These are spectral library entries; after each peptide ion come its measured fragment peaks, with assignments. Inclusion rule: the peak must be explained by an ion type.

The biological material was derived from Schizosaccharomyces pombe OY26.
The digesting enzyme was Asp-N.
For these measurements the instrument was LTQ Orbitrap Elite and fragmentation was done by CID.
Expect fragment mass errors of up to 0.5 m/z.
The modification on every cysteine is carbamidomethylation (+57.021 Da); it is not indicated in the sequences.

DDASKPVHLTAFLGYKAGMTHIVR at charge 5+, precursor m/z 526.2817
556.1(100) (y15(3+))
639.5(87) (y17(3+))
704.8(86) (y19(3+))
387.4(62) (y3)
782.7(60) (y14(2+))
426.0(54) (b8(2+))
588.5(33) (y10(2+))
274.2(33) (y2)
625.4(29) (y5)
231.1(29) (b2)
832.9(25) (y15(2+))
884.5(21) (y8)
673.3(21) (y12(2+))
593.2(20) (y16(3+))
Probability: 99%

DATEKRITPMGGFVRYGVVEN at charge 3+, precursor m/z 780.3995
736.7(100) (b20(3+))
990.5(94) (b18(2+))
1026.1(46) (y18(2+))
693.8(33) (b13-18(2+) or b19(3+))
897.5(16) (b8-18)
915.5(15) (b8)
940.6(12) (b17(2+))
830.5(11) (b15(2+))
836.6(10) (y7)
916.5(9) (b8 isotope)
935.5(7) (y8)
1196.6(7) (y11)
244.1(6) (y2-18)
1064.6(5) (y9-18)
1082.4(5) (y9)
936.5(5) (y8 isotope)
Probability: 99%

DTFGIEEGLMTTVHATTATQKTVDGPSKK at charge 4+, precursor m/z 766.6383
844.5(100) (y24(3+))
950.3(61) (y27(3+))
801.4(27) (y23(3+))
712.6(16) (y7-18)
516.3(16) (y5)
986.5(13) (y19(2+))
835.7(13) (y16(2+))
421.1(5) (b4)
517.3(5) (y5 isotope)
731.5(5) (y14(2+))
1136.8(4) (y22(2+))
346.1(4) (b3-18)
534.2(3) (b5)
792.2(3) (b7)
663.4(3) (b6)
403.2(3) (b4-18)
959.7(2) (y9)
631.2(2) (y6)
Probability: 99%